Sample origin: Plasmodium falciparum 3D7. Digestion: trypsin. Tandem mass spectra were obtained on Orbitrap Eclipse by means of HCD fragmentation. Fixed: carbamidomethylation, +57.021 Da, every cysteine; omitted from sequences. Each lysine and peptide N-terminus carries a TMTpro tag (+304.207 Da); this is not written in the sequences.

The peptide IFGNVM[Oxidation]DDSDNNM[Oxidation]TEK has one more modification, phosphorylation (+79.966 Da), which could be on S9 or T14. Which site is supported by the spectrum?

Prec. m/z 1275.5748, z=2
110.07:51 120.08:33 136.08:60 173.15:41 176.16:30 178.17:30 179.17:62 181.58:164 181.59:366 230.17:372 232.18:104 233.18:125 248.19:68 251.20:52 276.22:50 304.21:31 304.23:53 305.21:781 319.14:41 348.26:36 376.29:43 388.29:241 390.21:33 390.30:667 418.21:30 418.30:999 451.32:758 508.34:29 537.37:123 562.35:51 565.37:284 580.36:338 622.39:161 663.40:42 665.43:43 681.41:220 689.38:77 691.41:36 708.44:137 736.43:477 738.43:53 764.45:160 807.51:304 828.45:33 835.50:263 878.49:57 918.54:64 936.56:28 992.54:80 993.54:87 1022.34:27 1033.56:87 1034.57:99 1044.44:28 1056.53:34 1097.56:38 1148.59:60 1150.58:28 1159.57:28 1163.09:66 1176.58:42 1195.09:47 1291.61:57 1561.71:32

The modification sits at S9, so the peptide is IFGNVM[Oxidation]DDS[Phospho]DNNM[Oxidation]TEK. The modification must be on S9, not on T14, to fit y3 at 681.41, y4 at 828.45 and y6 at 1056.53.

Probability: 99%
Peak annotations:
ion	m/z
y1	451.32
y2	580.36
y3	681.41
y4	828.45
y6	1056.53
b1	418.30
b2	565.37
b3	622.39
b4	736.43
b5	835.50
b7	1097.56
y2-H2O	562.35
y3-H2O	663.40
y4-CH4SO	764.45
y5-CH4SO	878.49
y6-CH4SO	992.54
b6-CH4SO	918.54
b7-CH4SO	1033.56
b8-CH4SO	1148.59
a1	390.30
a2	537.37
a4	708.44
a5	807.51
int FGN	319.14
int FGNV	418.21
F immonium	120.08
cleaved tag	305.21
y6-CH4SO isotope	993.54
b7-CH4SO isotope	1034.57